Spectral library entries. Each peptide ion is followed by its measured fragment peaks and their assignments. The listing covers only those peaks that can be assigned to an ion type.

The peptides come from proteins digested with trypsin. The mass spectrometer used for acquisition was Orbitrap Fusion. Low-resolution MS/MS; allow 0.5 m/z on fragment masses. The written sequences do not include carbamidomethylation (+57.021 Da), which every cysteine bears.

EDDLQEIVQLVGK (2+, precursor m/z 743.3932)
416.26, 32 y4
455.08, 21 b4-H2O
544.34, 100 y5
545.36, 33 y5 M+1
601.18, 30 b5
643.37, 66 y6
644.37, 25 y6 M+1
712.31, 41 b6-H2O
734.26, 44 precursor-H2O^2
756.45, 42 y7
825.30, 31 b7-H2O
843.46, 30 b7
885.52, 88 y8
924.42, 35 b8-H2O
942.51, 30 b8
943.52, 18 b8 M+1
1013.60, 41 y9
1014.70, 26 y9 M+1
1183.64, 37 b10
1282.73, 100 b11
1283.74, 52 b11 M+1
Estimated probability: 0.99

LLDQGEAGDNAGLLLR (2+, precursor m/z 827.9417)
401.30, 37 y3
571.43, 37 y5
642.43, 19 y6
656.39, 16 b6
714.93, 28 y14^2
727.39, 36 b7
728.35, 16 b7 M+1
756.53, 29 y7
784.49, 25 b8
818.93, 69 precursor-H2O^2
871.60, 18 y8
899.50, 20 b9
928.57, 100 y9
929.63, 48 y9 M+1
999.60, 71 y10
1000.63, 38 y10 M+1
1084.53, 17 b11
1185.69, 18 y12
1254.70, 21 b13
1367.75, 16 b14
1480.78, 17 b15
Estimated probability: 0.99